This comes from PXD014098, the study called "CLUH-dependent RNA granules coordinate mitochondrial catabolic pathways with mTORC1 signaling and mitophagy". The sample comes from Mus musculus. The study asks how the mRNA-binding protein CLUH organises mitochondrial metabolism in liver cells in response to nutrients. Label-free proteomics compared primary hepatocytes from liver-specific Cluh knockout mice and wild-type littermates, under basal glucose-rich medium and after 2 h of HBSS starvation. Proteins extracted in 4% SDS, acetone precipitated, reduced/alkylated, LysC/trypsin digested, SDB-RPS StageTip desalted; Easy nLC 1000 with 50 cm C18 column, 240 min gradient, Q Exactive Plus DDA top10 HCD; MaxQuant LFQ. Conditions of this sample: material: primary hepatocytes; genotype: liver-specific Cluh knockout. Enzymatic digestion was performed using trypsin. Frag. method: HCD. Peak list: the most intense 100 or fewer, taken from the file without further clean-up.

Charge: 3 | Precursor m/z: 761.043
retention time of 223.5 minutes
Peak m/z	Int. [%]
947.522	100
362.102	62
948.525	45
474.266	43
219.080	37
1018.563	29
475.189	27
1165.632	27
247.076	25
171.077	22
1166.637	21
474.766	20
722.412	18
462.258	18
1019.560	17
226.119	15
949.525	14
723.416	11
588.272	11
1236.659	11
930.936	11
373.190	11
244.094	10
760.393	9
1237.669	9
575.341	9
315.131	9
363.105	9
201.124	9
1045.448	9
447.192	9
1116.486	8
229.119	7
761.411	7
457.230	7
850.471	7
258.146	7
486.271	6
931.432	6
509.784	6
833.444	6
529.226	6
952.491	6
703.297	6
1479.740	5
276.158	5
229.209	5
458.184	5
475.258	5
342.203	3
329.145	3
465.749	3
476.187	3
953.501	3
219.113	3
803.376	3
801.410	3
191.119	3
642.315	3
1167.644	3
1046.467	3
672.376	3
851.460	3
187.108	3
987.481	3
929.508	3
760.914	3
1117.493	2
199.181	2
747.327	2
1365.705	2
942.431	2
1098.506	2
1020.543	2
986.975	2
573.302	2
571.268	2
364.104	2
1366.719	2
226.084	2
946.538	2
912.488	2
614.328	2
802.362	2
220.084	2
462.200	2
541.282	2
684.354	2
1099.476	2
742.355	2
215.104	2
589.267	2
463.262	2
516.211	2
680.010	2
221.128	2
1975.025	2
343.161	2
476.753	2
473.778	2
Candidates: {"DMDLIDVNEAFAPQFLSVQ[+0.9840]K": 0.99}
Modified residues: deamidation on Q19
Cleavages seen: 16 of 19
Protein: 3-ketoacyl-CoA thiolase, mitochondrial (Acaa2, Q8BWT1)
Species: Mus musculus
Precursor neutral mass: 2280.107 Da
Stretches of unproven order: D1-M2, S17-V18, Q19-K20
Annotated peaks:
int(SV): 187.108
int(AF-CO): 191.119
int(LS): 201.124
int(DV): 215.104
a2: 219.080
int(AF): 219.113
a2 13C: 220.084
int(NE-H2O): 226.084
int(PQ): 226.119
int(DL): 229.119
int(NE): 244.094
b2: 247.076
y2-H2O: 258.146
y2: 276.158
int(NEA): 315.131
int(DVN): 329.145
int(DLI): 342.203
int(VNE): 343.161
b3: 362.102
b3 13C: 363.105
int(PQF): 373.190
a4: 447.192
int(DLID): 457.230
int(NEAF): 462.200
y4: 462.258
y4 13C: 463.262
y8-NH3^2+: 465.749
y8^2+: 474.266
y8^2+ 13C: 474.766
b4: 475.189
int(PQFL): 486.271
y9^2+: 509.784
int(PQFLS): 573.302
y5: 575.341
b5: 588.272
int(PQFLSV): 672.376
b6: 703.297
y6: 722.412
y6 13C: 723.416
b7: 802.362
y7-NH3: 833.444
y7: 850.471
y8-H2O: 929.508
y8: 947.522
y8 13C: 948.525
y8 13C2: 949.525
y9: 1018.563
y9 13C: 1019.560
b9: 1045.448
b10-NH3: 1099.476
b10: 1116.486
b10 13C: 1117.493
y10: 1165.632
y10 13C: 1166.637
y10 13C2: 1167.644
y11: 1236.659
y11 13C: 1237.669
y12: 1365.705
y12 13C: 1366.719
y13: 1479.740